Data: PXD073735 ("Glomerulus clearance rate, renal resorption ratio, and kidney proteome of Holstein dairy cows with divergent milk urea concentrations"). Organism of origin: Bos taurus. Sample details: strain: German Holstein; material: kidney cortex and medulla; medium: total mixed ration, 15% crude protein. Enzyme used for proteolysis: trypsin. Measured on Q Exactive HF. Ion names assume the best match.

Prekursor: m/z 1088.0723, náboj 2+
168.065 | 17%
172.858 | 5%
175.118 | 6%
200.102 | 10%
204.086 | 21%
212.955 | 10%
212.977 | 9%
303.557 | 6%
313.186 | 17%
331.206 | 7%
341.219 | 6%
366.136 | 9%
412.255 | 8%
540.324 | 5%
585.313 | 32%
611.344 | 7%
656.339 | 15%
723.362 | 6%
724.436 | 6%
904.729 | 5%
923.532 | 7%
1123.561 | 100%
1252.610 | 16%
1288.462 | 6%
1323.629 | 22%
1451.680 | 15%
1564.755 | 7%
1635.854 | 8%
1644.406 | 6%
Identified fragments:
y1 +R	175.118
y5	585.313
y6 +A	656.339
y10	1123.561
y11 +E	1252.610
y12 +A	1323.629
y13 +Q	1451.680
y15 +AL	1635.854
b2 +AQ	200.102
b3 +L	313.186
b4 +V	412.255
b5 +Q	540.324
b6 +A	611.344
b7 +L	724.436
b9 +QA	923.532
internal-QLV	341.219
Leading candidate: AQLVQALQAEPPSWAPGQQR [high]
Explained intensity: 71%
Backbone bonds with an ion: 12 of 19
Precursor neutral mass: 2174.130 Da
Residues the ladder does not order: A1-Q2, P11-W14, P16-Q19